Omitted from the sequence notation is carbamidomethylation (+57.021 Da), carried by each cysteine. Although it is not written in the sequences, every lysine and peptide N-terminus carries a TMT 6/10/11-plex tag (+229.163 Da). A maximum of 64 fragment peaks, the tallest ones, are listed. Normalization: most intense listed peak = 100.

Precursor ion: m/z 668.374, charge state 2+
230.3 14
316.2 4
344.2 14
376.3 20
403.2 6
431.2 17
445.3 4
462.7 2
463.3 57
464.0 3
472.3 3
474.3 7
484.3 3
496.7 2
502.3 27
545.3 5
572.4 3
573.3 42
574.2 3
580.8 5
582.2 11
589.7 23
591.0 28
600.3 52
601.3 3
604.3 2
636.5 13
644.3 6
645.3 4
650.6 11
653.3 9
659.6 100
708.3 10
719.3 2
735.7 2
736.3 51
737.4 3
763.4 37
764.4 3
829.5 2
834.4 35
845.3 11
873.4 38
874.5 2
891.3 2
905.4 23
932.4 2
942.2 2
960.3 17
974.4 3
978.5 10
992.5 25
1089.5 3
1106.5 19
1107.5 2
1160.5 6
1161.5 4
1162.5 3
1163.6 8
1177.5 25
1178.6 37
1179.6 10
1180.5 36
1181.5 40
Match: NSAAYHSK (99%)
Formula: C53[13C]8H96N14[15N]2O17
Intensity explained: 63%
Cleavages seen: 7 of 7
Protein match: BAR/IMD domain-containing adapter protein 2 (Baiap2, Q8BKX1)
Position in protein: 207-214
Species: Mus musculus
Neutral mass: 1334.733 Da
Stretches of unproven order: none
Matched peaks:
230.3 14 ?
316.2 4 a1
344.2 14 b1
376.3 20 y1
403.2 6 a2
431.2 17 b2
445.3 4 y2-H2O
462.7 2 ?
463.3 57 y2
464.0 3 ?
472.3 3 ?
474.3 7 a3
484.3 3 b3-H2O
496.7 2 y7^2
502.3 27 b3
545.3 5 a4
572.4 3 ?
573.3 42 b4
574.2 3 b4 M+1
580.8 5 ?
582.2 11 y3-H2O
589.7 23 ?
591.0 28 ?
600.3 52 y3
601.3 3 y3 M+1
604.3 2 ?
636.5 13 ?
644.3 6 ?
645.3 4 ?
650.6 11 ?
653.3 9 ?
659.6 100 p-H2O^2
708.3 10 ?
719.3 2 b5-NH3
735.7 2 ?
736.3 51 b5
737.4 3 b5 M+1
763.4 37 y4
764.4 3 y4 M+1
829.5 2 ?
834.4 35 y5
845.3 11 ?
873.4 38 b6
874.5 2 b6 M+1
891.3 2 ?
905.4 23 y6
932.4 2 a7
942.2 2 ?
960.3 17 b7
974.4 3 y7-H2O
978.5 10 ?
992.5 25 y7
1089.5 3 ?
1106.5 19 ?
1107.5 2 ?
1160.5 6 ?
1161.5 4 ?
1162.5 3 ?
1163.6 8 ?
1177.5 25 ?
1178.6 37 ?
1179.6 10 ?
1180.5 36 ?
1181.5 40 ?

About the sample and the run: The sample was obtained from Mus musculus. Recorded for this sample: strain: C57BL/6J background; material: hippocampus; time: postnatal day 20; extract: total proteome (phospho-enrichment flow-through), high-pH reversed-phase fraction; tmt mix: 5 control and 5 Ndr1/2 double knockout hippocampi; fraction: high-pH fraction 4. The peptides result from digestion with trypsin. Data were collected with CID fragmentation on Orbitrap Eclipse. Expect fragment mass errors of up to 0.5 m/z.